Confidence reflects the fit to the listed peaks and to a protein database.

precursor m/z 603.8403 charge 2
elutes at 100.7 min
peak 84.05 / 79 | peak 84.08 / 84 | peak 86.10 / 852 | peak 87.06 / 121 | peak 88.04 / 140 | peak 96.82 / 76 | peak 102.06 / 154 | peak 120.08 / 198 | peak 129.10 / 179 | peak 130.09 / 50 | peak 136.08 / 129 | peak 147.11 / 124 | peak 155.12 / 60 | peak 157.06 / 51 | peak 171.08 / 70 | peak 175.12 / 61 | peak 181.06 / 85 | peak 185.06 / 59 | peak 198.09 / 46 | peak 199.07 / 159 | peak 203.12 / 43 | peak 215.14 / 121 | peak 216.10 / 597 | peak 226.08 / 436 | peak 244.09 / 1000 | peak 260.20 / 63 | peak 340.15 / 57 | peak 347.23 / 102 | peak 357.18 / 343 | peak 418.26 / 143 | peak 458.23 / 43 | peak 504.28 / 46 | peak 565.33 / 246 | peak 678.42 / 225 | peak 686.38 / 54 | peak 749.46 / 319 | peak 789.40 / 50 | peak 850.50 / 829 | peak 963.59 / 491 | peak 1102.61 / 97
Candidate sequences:
  NEITAIFASLK | near certain, 99%
Mods: none
Explained intensity: 85%
Bond coverage: 9 of 10
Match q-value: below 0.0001
Neutral mass: 1205.666 Da
Labelled peaks: 84.05 -> imm E-H2O; 84.08 -> imm K-NH3; 86.10 -> imm L/I; 87.06 -> a1; 102.06 -> imm E; 120.08 -> imm F; 129.10 -> y1-H2O; 130.09 -> y1-NH3; 147.11 -> y1; 215.14 -> int(IT); 216.10 -> a2; 226.08 -> b2-H2O; 244.09 -> b2; 260.20 -> y2; 340.15 -> b3-NH3; 347.23 -> y3; 357.18 -> b3; 418.26 -> y4; 458.23 -> b4; 565.33 -> y5; 678.42 -> y6; 749.46 -> y7; 850.50 -> y8; 963.59 -> y9

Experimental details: This sample is of Escherichia coli origin. The sample: strain: K-12; material: cell pellet; medium: M9 minimal medium with glucose. enzyme=trypsin. These are HCD spectra acquired on Q Exactive Plus.